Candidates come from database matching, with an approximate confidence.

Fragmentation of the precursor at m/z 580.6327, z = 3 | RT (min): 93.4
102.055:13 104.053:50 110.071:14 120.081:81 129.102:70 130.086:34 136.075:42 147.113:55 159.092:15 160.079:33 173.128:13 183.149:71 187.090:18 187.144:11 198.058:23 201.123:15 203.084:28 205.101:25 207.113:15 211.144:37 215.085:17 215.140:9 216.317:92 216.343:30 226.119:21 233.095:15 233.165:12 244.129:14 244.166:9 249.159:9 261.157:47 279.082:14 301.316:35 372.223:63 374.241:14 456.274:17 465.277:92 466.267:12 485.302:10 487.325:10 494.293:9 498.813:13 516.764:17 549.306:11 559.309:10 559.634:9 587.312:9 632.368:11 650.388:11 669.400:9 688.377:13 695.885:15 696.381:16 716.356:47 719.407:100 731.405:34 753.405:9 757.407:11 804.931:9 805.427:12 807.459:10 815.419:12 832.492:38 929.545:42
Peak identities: imm. E 102.055, imm. M 104.053, y1-H2O+ 129.102, y1-NH3+ 130.086, imm. Y 136.075, y1+ 147.113, b2-CH4SO+ 215.085, y2-NH3+ 244.129, y4++ 244.166, y2+ 261.157, b2+ 279.082, y3+ 374.241, y4+ 487.325, y5+ 650.388, y11++ 695.885, y11++ isotope 696.381, y12++ 731.405, y13++ 804.931, y13++ isotope 805.427
Peptide call: MM[Oxidation]ALDREVQYLLNK
Estimated confidence: 0.80
Next best: M[Oxidation]MALDREVQYLLNK, 0.20
These differ only in where the modification sits.
Taxon: Mus musculus
Neutral mass: 1738.876 Da
Another precursor seems to contribute: MTPLSFIPGAK (2+, m/z 581.32): b2+ 233.095, y4+ 372.223, y7+ 719.407, y8+ 832.492, y9+ 929.545

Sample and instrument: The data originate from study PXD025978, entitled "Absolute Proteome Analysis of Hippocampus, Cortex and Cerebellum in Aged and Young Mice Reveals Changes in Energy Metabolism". Source organism: Mus musculus. Experimental condition: strain: C57BL/10J; extract: SDS lysate, MED FASP LysC and trypsin digest. Digested with trypsin. Fragmentation by HCD; spectra measured on Q Exactive HF.